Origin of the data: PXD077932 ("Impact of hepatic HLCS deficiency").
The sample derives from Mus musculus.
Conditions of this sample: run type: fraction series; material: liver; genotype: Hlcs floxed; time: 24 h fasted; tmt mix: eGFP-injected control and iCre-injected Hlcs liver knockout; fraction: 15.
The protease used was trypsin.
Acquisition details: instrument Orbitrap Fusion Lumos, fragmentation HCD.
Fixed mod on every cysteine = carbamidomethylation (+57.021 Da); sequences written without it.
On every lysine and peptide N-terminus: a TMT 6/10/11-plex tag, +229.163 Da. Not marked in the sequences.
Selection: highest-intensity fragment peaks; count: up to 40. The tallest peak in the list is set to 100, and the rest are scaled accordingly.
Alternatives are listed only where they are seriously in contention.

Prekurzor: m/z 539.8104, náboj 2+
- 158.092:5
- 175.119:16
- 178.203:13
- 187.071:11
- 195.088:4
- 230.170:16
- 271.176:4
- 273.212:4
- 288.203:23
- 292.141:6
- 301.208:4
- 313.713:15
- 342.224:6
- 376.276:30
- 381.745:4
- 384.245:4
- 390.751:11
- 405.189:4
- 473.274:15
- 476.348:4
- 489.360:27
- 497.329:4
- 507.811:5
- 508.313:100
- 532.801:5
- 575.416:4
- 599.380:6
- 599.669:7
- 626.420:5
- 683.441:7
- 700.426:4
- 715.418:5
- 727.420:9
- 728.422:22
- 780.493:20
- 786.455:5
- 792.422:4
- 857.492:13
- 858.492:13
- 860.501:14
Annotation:
* 158.092 = y1-NH3
* 175.119 = y1
* 230.170 = cleaved tag
* 271.176 = y2-NH3
* 273.212 = a1
* 288.203 = y2
* 301.208 = b1
* 384.245 = b2-CH4SO
* 497.329 = b3-CH4SO
* 507.811 = prec-CH4SO++
* 727.420 = b5-CH4SO
Proposed sequence: AM[+15.9949]LTELR
Match confidence: fair
Also possible: SMTLEIR (speculative)
More than one sequence is compatible with the scan.